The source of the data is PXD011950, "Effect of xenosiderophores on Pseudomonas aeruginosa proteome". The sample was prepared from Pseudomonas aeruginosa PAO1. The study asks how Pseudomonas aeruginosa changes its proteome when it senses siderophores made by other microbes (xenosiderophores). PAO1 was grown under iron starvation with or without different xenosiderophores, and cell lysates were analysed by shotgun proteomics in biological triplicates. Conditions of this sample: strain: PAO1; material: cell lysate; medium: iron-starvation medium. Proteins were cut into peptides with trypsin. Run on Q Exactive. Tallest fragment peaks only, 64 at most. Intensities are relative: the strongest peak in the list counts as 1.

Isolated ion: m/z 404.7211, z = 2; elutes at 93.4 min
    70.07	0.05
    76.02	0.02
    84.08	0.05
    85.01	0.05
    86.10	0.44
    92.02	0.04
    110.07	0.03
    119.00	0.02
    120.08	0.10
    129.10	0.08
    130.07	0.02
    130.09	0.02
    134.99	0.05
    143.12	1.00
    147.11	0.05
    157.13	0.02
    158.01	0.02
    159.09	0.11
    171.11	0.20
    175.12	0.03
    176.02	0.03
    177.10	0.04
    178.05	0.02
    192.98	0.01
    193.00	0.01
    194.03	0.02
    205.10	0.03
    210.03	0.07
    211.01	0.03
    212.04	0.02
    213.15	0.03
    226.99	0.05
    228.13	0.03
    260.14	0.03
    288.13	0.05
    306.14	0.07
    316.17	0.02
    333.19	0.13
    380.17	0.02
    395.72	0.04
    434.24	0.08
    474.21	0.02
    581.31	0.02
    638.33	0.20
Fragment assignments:
147.11,y1
333.19,y2
434.24,y3
581.31,y4
638.33,y5
171.11,b2
228.13,b3
129.10,y1-H2O
130.09,y1-NH3
316.17,y2-NH3
143.12,a2
395.72,precursor-H2O^2
177.10,GF-CO internal
205.10,GF internal
260.14,TW-CO internal
288.13,TW internal
306.14,GFT internal
84.08,K-NH3 immonium
86.10,L/I immonium
120.08,F immonium
159.09,W immonium
Proposed peptide: GLGFTWK (prob. 99%)
Molecular formula: C40H57N9O9 | Error: -0.3 ppm | Matched intensity: 80% | Cleavages seen: 5 of 6 | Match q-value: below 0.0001 | Protein's organism: Pseudomonas aeruginosa | Residues the ladder does not order: G1-L2